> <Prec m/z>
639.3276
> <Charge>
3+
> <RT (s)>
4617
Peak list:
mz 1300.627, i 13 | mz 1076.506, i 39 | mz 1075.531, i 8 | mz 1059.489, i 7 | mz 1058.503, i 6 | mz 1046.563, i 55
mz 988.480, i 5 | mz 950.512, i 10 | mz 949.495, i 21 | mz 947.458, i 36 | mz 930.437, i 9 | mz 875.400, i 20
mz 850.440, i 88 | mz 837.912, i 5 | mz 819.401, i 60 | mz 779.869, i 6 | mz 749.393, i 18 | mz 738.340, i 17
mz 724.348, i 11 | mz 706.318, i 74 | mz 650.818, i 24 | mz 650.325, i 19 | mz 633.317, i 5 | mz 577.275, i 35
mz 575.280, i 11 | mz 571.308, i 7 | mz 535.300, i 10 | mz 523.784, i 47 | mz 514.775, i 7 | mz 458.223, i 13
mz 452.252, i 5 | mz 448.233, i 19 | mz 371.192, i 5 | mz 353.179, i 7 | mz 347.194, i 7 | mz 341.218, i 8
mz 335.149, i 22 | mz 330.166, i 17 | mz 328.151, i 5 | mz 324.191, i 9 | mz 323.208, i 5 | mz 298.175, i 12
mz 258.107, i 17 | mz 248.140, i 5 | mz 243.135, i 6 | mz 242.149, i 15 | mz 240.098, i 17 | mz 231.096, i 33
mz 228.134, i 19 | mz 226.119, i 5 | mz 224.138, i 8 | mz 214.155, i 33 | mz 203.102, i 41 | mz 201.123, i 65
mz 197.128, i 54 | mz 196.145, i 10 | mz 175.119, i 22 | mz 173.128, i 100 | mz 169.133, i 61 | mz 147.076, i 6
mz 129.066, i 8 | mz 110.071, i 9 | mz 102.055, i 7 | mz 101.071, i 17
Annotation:
m/z 175.119: y1 +R
m/z 575.280: y5
m/z 738.340: y6 +Y
m/z 875.400: y7 +H
m/z 988.480: y8 +I
m/z 1300.627: y11 +PQS
m/z 650.818: y11^2
m/z 724.348: y12^2 +F
m/z 837.912: y14^2 +VQ
m/z 242.149: b2 +QI
m/z 341.218: b3 +V
m/z 1058.503: y9-17
m/z 779.869: y13-17^2
m/z 224.138: b2-18
m/z 323.208: b3-18
m/z 324.191: b3-17
m/z 452.252: b4-17
m/z 101.071: a1
m/z 214.155: a2
m/z 633.317: p-18^3
m/z 102.055: E immonium
m/z 110.071: H immonium
Best match: QIVQFPQSIHYSSPER, probability 99%
Elemental formula: C86H130N24O26; Monoisotopic mass: 1914.9588 Da; Error: +1.1 ppm; Neutral mass: 1914.961 Da
Probably mixed in: SLEQLEEIC[Carbamidomethyl]R, charge 2, m/z 638.82; its peaks: b2 201.123, b3 330.166, y2 335.149, y3 448.233, b4 458.223, b5 571.308, y4 577.275, y5 706.318, y6 819.401, y7 947.458, y8 1076.506

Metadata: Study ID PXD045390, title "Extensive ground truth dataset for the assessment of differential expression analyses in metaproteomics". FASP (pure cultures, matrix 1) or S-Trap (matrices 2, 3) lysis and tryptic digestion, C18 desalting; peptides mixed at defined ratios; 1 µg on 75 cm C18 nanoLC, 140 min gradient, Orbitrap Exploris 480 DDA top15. Digest: trypsin. Mass spectrometer: Orbitrap Exploris 480. Fragmentation method: HCD.